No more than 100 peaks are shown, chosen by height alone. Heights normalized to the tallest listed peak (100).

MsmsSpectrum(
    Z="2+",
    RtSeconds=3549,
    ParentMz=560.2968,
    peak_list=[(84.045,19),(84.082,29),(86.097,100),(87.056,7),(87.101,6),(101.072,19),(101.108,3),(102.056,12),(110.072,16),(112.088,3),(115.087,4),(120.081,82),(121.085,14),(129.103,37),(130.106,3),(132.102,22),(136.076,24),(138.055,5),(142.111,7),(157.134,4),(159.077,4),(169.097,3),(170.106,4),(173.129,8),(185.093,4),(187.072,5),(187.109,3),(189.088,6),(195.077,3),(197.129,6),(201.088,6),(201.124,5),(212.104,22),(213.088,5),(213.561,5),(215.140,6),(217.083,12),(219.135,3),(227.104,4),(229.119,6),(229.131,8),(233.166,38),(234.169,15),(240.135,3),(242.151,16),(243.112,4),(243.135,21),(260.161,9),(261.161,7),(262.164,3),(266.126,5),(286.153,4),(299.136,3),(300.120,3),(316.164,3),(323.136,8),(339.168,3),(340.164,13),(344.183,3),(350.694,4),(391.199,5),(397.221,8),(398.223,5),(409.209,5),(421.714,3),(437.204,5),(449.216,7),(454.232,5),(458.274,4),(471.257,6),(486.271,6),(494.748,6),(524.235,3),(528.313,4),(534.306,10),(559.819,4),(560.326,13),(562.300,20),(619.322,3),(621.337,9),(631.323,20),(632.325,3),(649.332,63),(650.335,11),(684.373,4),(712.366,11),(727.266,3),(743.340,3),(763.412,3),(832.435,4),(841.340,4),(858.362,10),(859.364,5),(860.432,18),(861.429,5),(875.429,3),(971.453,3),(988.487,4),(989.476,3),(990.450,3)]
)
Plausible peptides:
- REYLSPNQL (0.99)
Modified residues: none | Theoretical neutral mass: 1118.5720 Da | Matched intensity: 47% | Bond coverage: 6 of 8 | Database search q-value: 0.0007 | Taxon: Homo sapiens | Measured neutral mass: 1118.579 Da | Order taken from the database: R1-E2, P6-N7
Assignments:
86.097  immonium L/I
649.332  b5
136.076  immonium Y
132.102  y1
243.135  y2-NH3
562.300  b4
631.323  b5-H2O
101.072  immonium Q
84.045  immonium E-H2O
860.432  b7
242.151  y2-H2O
340.164  int(PNQ)
102.056  immonium E
650.335  b5 isotope
534.306  a4
621.337  a5
260.161  y2
87.056  immonium N
449.216  b3
87.101  immonium L/I isotope
471.257  y4
494.748  b8++
861.429  b7 isotope
454.232  y4-NH3
832.435  a7
988.487  b8
286.153  b2
316.164  b5-H2O++
299.136  int(SPN)
421.714  b7-H2O++
112.088  immonium R-NH3
632.325  b5-H2O isotope
971.453  b8-NH3

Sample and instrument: Origin (species): Homo sapiens. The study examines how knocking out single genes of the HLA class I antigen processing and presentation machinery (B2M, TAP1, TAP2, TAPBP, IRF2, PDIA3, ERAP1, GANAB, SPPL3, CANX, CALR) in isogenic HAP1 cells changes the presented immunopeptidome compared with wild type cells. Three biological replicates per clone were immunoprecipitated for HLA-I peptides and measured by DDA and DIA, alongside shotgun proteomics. Sample conditions: strain: HAP1; material: cultured cells; extract: HLA class I immunopeptides (W6/32 immunoprecipitation). The analysis was done without digesting the sample with a protease. The mass spectrometer used was Q Exactive HF, with HCD as the fragmentation method.